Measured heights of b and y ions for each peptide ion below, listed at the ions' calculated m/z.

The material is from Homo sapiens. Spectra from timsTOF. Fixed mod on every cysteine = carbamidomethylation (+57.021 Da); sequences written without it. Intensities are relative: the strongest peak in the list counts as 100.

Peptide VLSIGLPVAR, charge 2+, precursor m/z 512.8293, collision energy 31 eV
442.277 55 y4
470.297 16 b5
555.361 12 y5
612.383 72 y6
725.467 17 y7
812.499 100 y8
925.583 16 y9

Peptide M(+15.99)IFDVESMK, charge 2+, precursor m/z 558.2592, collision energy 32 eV
278.153 51 y2
365.185 61 y3
408.195 23 b3
494.228 61 y4
523.222 26 b4
593.296 66 y5
708.323 99 y6
751.333 18 b6
855.392 100 y7
968.476 51 y8

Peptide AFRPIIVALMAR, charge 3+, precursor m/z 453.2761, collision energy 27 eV
375.214 45 b3
377.197 41 y3
472.267 78 b4
490.281 51 y4
561.318 100 y5
570.358 75 y10++
585.351 39 b5
643.892 64 y11++
660.386 85 y6
698.435 68 b6
797.503 21 b7
868.540 8 b8
981.624 32 b9

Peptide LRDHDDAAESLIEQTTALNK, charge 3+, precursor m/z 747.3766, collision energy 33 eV
261.156 67 y2
447.707 69 b8++
509.282 67 y9++
546.325 19 y5
555.744 71 b10++
612.286 90 b11++
637.305 42 b5
647.372 43 y6
668.828 100 b12++
733.350 76 b13++
752.332 64 b6
775.431 31 y7
802.412 9 y15++
904.473 73 y8
1017.557 31 y9
1023.449 19 b9
1130.642 70 y10

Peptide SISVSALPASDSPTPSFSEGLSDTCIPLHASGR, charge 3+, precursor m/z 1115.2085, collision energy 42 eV
640.353 60 y6
658.377 100 b7
737.405 59 y7
755.430 72 b8
913.499 13 b10
1111.568 99 y10
1115.558 97 b12
1343.624 57 y26++

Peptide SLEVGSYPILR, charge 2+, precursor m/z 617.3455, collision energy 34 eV
288.203 77 y2
330.166 38 b3
498.340 100 y4
573.288 46 b6
748.435 18 y6
805.457 51 y7
904.525 48 y8
1033.568 59 y9

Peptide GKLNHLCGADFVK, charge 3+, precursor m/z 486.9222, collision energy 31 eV
299.208 61 b3
476.245 64 b9++
508.277 60 y4
523.758 100 y9++
550.310 44 b5
636.335 45 y6
663.394 19 b6
796.366 39 y7
1046.509 45 y9
1066.510 46 b10

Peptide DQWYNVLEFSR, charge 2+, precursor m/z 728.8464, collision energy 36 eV
244.093 70 b2
409.219 10 y3
430.172 77 b3
538.262 48 y4
593.235 43 b4
651.346 94 y5
707.278 68 b5
750.414 82 y6
806.347 13 b6
864.457 100 y7
1027.521 100 y8
1213.600 10 y9

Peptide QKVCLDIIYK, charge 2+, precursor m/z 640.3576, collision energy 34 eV
310.176 66 y2
356.229 64 b3
423.260 100 y3
536.344 38 y4
629.344 41 b5
651.371 12 y5
744.371 29 b6
764.455 44 y6
857.455 18 b7
924.486 50 y7
970.539 22 b8
1023.554 43 y8
1133.602 39 b9

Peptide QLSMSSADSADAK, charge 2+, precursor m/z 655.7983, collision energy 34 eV
329.182 24 b3
404.214 45 y4
606.273 54 y6
634.286 32 b6
764.342 100 y8
851.374 47 y9
1069.447 66 y11

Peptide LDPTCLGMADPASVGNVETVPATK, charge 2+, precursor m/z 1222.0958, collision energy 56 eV
416.250 100 y4
700.333 44 b6
888.395 22 b8
959.432 36 b9
1015.542 37 y10
1484.759 29 y15

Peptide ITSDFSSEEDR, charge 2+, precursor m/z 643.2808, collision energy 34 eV
215.139 43 b2
635.263 46 y5
722.295 100 y6
869.364 69 y7
984.391 40 y8
1172.470 18 y10

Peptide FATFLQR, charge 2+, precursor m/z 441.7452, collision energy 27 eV
219.113 33 b2
303.178 50 y2
416.262 35 y3
563.330 100 y4
664.378 52 y5
735.415 34 y6

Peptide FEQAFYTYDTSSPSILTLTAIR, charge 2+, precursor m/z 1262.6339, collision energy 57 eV
277.118 61 b2
288.203 61 y2
359.240 63 y3
405.177 83 b3
460.288 24 y4
476.214 100 b4
573.372 54 y5
623.282 73 b5
674.420 92 y6
786.346 99 b6
787.504 28 y7
887.393 73 b7
900.588 44 y8
1050.457 19 b8
1084.672 51 y10
1165.484 42 b9
1171.704 40 y11
1258.737 85 y12
1266.531 18 b10
1359.784 26 y13
1474.811 49 y14